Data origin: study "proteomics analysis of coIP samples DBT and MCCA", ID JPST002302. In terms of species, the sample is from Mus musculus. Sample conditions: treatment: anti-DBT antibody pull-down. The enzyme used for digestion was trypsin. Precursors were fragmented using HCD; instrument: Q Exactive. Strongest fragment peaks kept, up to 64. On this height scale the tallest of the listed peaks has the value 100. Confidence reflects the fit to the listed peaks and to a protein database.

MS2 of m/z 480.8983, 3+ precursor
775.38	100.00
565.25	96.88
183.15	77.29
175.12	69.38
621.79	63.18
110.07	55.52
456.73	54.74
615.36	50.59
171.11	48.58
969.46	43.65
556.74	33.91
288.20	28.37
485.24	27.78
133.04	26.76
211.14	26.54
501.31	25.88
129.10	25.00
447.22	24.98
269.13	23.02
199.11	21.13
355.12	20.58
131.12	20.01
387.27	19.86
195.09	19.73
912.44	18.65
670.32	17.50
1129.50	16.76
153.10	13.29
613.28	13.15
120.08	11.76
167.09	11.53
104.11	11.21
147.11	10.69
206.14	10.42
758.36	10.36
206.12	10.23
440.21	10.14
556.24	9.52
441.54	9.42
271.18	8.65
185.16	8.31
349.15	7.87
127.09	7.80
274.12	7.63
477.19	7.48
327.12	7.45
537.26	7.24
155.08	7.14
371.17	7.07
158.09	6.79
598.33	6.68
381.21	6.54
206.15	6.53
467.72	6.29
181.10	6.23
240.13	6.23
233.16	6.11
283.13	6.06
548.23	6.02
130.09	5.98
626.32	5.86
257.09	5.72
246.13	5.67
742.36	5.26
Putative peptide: TPLC(+57.02)GHC(+57.02)NNVIR
Reliability: 99%
Close rivals: none close
Mods: carbamidomethylation on C4 and carbamidomethylation on C7
Theoretical neutral mass: 1439.6762 Da
Error: -2.2 ppm
Backbone bonds with an ion: 11 of 11
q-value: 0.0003
Protein: LIM domain-binding protein 3 (Ldb3, Q9JKS4)
Observed mass: 1439.673 Da
Order not shown by the fragments: none
Matched peaks:
775.38	100.00 "y6"
565.25	96.88 "y9^2"
183.15	77.29 "internal PL-CO"
175.12	69.38 "y1"
621.79	63.18 "y10^2"
110.07	55.52 "imm. H"
456.73	54.74 "y7^2"
615.36	50.59 "y5"
171.11	48.58 "a2"
969.46	43.65 "y8"
556.74	33.91 "y9-NH3^2"
288.20	28.37 "y2"
485.24	27.78 "y8^2"
133.04	26.76 "imm. C(cam)"
211.14	26.54 "internal PL"
501.31	25.88 "y4"
129.10	25.00 "unassigned"
447.22	24.98 "y11^3"
269.13	23.02 "unassigned"
199.11	21.13 "b2"
355.12	20.58 "internal C(+57.02)GH"
131.12	20.01 "unassigned"
387.27	19.86 "y3"
195.09	19.73 "internal GH"
912.44	18.65 "y7"
670.32	17.50 "y11^2"
1129.50	16.76 "y9"
153.10	13.29 "unassigned"
613.28	13.15 "y10-NH3^2"
120.08	11.76 "unassigned"
167.09	11.53 "internal GH-CO"
104.11	11.21 "unassigned"
147.11	10.69 "unassigned"
206.14	10.42 "unassigned"
758.36	10.36 "y6-NH3"
206.12	10.23 "unassigned"
440.21	10.14 "unassigned"
556.24	9.52 "unassigned"
441.54	9.42 "unassigned"
271.18	8.65 "y2-NH3"
185.16	8.31 "unassigned"
349.15	7.87 "unassigned"
127.09	7.80 "unassigned"
274.12	7.63 "internal LC(+57.02)"
477.19	7.48 "unassigned"
327.12	7.45 "unassigned"
537.26	7.24 "unassigned"
155.08	7.14 "unassigned"
371.17	7.07 "internal PLC(+57.02)"
158.09	6.79 "y1-NH3"
598.33	6.68 "y5-NH3"
381.21	6.54 "unassigned"
206.15	6.53 "unassigned"
467.72	6.29 "unassigned"
181.10	6.23 "b2-H2O"
240.13	6.23 "unassigned"
233.16	6.11 "unassigned"
283.13	6.06 "unassigned"
548.23	6.02 "unassigned"
130.09	5.98 "unassigned"
626.32	5.86 "unassigned"
257.09	5.72 "unassigned"
246.13	5.67 "internal LC(+57.02)-CO"
742.36	5.26 "unassigned"